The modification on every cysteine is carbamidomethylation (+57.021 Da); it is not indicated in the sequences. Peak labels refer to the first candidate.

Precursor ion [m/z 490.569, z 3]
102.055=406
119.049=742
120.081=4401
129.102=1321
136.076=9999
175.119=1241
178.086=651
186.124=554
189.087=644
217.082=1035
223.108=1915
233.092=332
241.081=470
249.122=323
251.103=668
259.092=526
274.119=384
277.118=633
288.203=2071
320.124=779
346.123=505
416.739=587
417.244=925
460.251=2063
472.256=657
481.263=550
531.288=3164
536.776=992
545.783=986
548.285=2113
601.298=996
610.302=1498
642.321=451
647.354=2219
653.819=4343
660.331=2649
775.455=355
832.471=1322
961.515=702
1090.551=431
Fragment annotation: {"y_1 +R": 175.12, "y_2 +L": 288.20, "y_3 +E": 417.24, "y_4 +M": 548.29, "y_5 +V": 647.35, "y_6 +K": 775.46, "y_7 +G": 832.47, "y_7(2+)": 416.74, "y_8 +E": 961.52, "y_8(2+)": 481.26, "y_9 +E": 1090.55, "y_9(2+)": 545.78, "y_10(2+) +E": 610.30, "y_11(2+) +S": 653.82, "b_2 +YS": 251.10, "y_8-H2O(2+)": 472.26, "y_9-H2O(2+)": 536.78, "y_10-H2O(2+)": 601.30, "b_2-H2O": 233.09, "a_2": 223.11, "int. GK": 186.12, "int. SE-CO": 189.09, "int. SE": 217.08, "int. EE-H2O": 241.08, "int. EE": 259.09, "int. SEE": 346.12, "imm(E)": 102.06, "imm(Y)": 136.08}
Best candidate: YSEEEGKVMELR
ID confidence: 0.99
Other contenders: none
PTMs: none
Molecular formula: C62H100N16O23S
Bond coverage: 11 of 11
From protein: Probable alpha,alpha-trehalose-phosphate synthase [UDP-forming] 7 (TPS7, Q9LMI0)
Residues: 315-326
Organism: Arabidopsis thaliana
Likely co-fragmented peptide: DGFEAGLDR (2+, m/z 490.23): b_3 320.12, y_4 460.25, y_5 531.29, y_6 660.33

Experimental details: The sample originates from Arabidopsis thaliana. Sample details: strain: Columbia-0; genotype: wild type. Protease for the digest: trypsin. Recorded with HCD fragmentation (instrument: Q Exactive HF).